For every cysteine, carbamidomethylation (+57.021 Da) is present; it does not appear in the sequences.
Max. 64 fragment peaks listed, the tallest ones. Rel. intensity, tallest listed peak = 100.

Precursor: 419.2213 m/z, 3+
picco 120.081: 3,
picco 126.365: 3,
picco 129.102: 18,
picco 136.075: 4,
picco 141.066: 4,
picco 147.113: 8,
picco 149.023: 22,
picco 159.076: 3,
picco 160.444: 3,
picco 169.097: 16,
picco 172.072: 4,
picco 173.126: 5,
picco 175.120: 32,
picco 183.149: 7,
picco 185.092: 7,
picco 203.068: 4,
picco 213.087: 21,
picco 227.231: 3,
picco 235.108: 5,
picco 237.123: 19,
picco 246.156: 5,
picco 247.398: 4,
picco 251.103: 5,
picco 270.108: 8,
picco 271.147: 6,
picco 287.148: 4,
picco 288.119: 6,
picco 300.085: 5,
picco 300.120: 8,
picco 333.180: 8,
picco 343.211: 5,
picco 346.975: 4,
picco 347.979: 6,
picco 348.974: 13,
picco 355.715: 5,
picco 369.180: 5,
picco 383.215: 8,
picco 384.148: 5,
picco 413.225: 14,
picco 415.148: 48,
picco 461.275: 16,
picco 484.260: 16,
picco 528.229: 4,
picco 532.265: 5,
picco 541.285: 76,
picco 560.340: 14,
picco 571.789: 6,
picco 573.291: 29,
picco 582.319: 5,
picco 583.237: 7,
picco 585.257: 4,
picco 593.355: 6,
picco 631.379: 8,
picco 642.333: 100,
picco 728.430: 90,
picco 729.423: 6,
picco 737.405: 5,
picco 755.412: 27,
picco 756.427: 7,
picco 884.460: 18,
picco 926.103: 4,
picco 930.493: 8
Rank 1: LPDSDPAVKADK
Match confidence: 99%
Elemental formula: C54H90N14O20
Calculated monoisotopic mass: 1254.6456 Da
Mass error: -2.8 ppm
Share of listed intensity explained: 33%
Taxon: Trichoplusia ni
Precursor neutral mass: 1254.642 Da
Order not shown by the fragments: P2-D3, S4-D5, A10-D11
Peak assignments:
129.102: y1-H2O
147.113: y1
183.149: a2
300.120: internal PDS
333.180: y3
355.715: y7-H2O 2+
413.225: prec-H2O 3+
415.148: internal PDSD
461.275: y4
528.229: b5
560.340: y5
571.789: y11 2+
583.237: internal PDSDPA
631.379: y6
728.430: y7
930.493: y9

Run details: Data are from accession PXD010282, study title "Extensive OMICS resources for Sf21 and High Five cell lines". Organisms in this study: Spodoptera frugiperda and Trichoplusia ni. Recorded for this sample: strain: High Five; material: cells; extract: tryptic peptides, high pH reversed-phase prefractionated; method: MaxQuant Andromeda peak list, HCD FTMS. Enzyme: trypsin. Where isotope peaks gave a fragment's charge, it was converted to its singly charged m/z.